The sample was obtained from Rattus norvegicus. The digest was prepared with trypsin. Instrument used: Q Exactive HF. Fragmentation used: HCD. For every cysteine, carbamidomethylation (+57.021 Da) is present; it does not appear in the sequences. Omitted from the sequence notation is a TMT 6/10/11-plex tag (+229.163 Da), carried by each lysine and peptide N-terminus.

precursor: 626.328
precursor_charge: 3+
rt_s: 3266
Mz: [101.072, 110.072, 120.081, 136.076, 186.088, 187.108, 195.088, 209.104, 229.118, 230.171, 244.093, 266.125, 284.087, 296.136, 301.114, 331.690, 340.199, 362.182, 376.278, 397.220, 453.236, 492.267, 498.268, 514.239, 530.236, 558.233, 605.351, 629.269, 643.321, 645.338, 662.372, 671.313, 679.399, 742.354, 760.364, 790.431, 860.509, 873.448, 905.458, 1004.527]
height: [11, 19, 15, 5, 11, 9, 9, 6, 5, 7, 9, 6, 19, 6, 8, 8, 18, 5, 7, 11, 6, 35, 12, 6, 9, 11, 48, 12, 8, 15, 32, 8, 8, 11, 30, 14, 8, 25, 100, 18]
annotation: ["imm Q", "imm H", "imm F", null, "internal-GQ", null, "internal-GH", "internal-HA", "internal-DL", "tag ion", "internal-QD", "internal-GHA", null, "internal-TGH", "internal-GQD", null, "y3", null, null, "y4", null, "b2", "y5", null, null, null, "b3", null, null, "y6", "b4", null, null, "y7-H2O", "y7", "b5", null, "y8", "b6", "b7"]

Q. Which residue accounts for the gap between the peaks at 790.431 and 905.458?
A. Subtraction gives 115.027, which matches the residue mass of aspartate (D) (115.027).

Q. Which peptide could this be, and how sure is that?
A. FDLGQDVIDFTGHAL 0.99

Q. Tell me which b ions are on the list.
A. b2, b3, b4, b5, b6 and b7.

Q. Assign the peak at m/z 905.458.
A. m/z 905.458 = b6; the first 6 residues (FDLGQD), charge 1+.

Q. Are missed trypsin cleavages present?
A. No.